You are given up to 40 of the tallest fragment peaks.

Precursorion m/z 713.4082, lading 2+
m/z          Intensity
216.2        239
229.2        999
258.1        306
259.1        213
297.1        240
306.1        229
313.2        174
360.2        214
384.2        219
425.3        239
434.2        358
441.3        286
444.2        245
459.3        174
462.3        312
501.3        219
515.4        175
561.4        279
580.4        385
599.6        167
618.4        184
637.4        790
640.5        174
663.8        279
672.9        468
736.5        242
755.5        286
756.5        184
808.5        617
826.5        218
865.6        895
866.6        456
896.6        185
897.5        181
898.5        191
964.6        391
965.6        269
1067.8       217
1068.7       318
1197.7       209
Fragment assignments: {"229.2": "y2", "865.6": "y9", "808.5": "y8", "866.6": "y9 13C", "964.6": "y10", "434.2": "a5", "462.3": "b5", "258.1": "b3", "561.4": "b6", "965.6": "y10 13C", "444.2": "b5-H2O", "297.1": "b4-H2O", "425.3": "y4", "501.3": "b11 2+", "1197.7": "b13", "618.4": "b7", "640.5": "y6"}
Proposed peptide: GVTGFVGPASKPVPL
Posterior probability: 99%
Also possible: none found
Modified residues: none
Molecular formula: C67H108N16O18
Explained intensity: 51%
Backbone bonds with an ion: 7 of 14
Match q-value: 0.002
Measured neutral mass: 1424.802 Da
Order not fixed by the main ion series: G1-T3, G4-F5, P8-A9, S10-K11, P12-V13, P14-L15

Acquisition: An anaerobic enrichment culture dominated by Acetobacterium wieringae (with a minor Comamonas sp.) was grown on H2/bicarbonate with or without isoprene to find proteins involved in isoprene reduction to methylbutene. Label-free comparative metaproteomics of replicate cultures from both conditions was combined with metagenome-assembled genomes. Experimental condition: organism: enrichment culture (Acetobacterium wieringae and Comamonas sp.); material: cells; medium: H2/bicarbonate minimal medium; treatment: isoprene; time: 10 days. The peptides result from digestion with trypsin. Acquisition: HCD on Orbitrap Fusion Lumos. Low-resolution MS/MS; allow 0.5 m/z on fragment masses.